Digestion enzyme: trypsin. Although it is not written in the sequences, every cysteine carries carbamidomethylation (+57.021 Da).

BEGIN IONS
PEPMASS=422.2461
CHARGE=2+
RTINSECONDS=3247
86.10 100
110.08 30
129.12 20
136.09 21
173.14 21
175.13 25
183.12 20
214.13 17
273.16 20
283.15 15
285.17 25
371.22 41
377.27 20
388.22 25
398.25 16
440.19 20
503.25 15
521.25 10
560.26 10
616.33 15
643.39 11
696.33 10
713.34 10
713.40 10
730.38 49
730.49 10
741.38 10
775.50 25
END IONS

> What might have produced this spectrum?
INLDNVR
Confidence: confident, 98%

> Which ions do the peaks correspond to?
y3 +NVR (388.22) | y4 +D (503.25) | y5 +L (616.33) | y6 +N (730.38)